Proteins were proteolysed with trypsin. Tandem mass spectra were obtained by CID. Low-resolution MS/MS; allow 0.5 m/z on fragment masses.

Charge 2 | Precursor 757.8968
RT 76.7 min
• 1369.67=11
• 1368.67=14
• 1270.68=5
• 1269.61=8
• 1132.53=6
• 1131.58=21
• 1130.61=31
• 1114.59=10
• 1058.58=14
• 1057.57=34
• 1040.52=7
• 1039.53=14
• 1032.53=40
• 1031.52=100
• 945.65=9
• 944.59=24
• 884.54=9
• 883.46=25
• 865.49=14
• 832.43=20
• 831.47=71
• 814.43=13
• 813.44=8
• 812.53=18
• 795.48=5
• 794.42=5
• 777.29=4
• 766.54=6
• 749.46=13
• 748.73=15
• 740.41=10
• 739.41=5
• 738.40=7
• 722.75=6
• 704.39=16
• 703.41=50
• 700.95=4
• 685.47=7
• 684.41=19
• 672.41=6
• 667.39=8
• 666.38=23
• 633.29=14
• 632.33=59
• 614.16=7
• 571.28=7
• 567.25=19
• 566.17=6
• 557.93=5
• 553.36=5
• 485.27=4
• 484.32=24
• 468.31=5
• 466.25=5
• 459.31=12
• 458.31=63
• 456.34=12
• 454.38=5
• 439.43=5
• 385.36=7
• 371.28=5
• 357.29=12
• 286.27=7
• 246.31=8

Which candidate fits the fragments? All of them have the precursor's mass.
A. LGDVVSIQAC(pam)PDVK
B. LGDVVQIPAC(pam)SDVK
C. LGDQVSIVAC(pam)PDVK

Option: A; peptide: LGDVVSIQAC(pam)PDVK. Matched ions (b and y): 21 for A, 11 for B and 12 for C.

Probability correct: 90%
Marked peaks: y(2)+ at 246.31 | b(3)+ at 286.27 | a(4)+ at 357.29 | b(4)+ at 385.36 | a(5)+ at 456.34 | y(4)+ at 458.31 | y(4)+ isotope at 459.31 | b(5)-H2O+ at 466.25 | b(5)+ at 484.32 | b(5)+ isotope at 485.27 | b(6)-H2O+ at 553.36 | b(6)+ at 571.28 | y(5)+ at 632.33 | y(5)+ isotope at 633.29 | b(7)-H2O+ at 666.38 | b(7)-H2O+ isotope at 667.39 | b(7)+ at 684.41 | y(6)+ at 703.41 | y(6)+ isotope at 704.39 | precursor-H2O++ at 748.73 | b(8)-H2O+ at 794.42 | b(8)+ at 812.53 | y(7)-NH3+ at 814.43 | y(7)+ at 831.47 | y(7)+ isotope at 832.43 | b(9)-H2O+ at 865.49 | b(9)+ at 883.46 | b(9)+ isotope at 884.54 | y(8)+ at 944.59 | y(8)+ isotope at 945.65 | y(9)+ at 1031.52 | y(9)+ isotope at 1032.53 | b(10)-H2O+ at 1039.53 | b(10)+ at 1057.57 | b(10)+ isotope at 1058.58 | y(10)+ at 1130.61 | y(10)+ isotope at 1131.58 | b(12)+ at 1269.61 | b(12)+ isotope at 1270.68 | b(13)+ at 1368.67 | b(13)+ isotope at 1369.67